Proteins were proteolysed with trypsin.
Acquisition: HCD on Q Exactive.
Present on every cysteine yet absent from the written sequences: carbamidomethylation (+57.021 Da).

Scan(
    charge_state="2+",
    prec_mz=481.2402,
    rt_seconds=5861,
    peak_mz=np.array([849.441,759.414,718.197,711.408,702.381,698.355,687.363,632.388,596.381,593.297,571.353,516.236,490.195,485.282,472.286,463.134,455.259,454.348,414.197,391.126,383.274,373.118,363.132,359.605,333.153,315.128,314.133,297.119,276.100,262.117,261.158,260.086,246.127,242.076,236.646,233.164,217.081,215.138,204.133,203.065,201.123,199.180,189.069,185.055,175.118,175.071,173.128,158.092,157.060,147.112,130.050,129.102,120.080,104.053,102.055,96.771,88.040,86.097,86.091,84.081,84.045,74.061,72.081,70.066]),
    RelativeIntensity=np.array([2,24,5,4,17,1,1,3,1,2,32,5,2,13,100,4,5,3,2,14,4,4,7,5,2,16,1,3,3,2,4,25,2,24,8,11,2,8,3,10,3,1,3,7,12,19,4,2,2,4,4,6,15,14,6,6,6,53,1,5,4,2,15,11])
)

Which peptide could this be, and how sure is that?
DSGMVPISR, 99%

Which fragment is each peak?
70.066 (imm(P)), 72.081 (imm(V)), 86.097 (imm(L/I)), 88.040 (a1), 104.053 (imm(M)), 158.092 (y1-17), 173.128 (IS-28 internal), 175.071 (a2), 175.118 (y1), 185.055 (b2-18), 189.069 (GM internal), 201.123 (IS internal), 203.065 (b2), 236.646 (y4^2), 242.076 (b3-18), 260.086 (b3), 276.100 (SGM internal), 363.132 (a4), 373.118 (b4-18), 391.126 (b4), 455.259 (y4-17), 472.286 (y4), 490.195 (b5), 571.353 (y5), 759.414 (y7)

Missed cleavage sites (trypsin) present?
No missed cleavages.

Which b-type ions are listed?
b2, b3, b4 and b5.

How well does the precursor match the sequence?
Using the theoretical m/z of 481.2422, one obtains an error of -4.2 ppm.

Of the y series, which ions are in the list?
y1, y4, y5 and y7.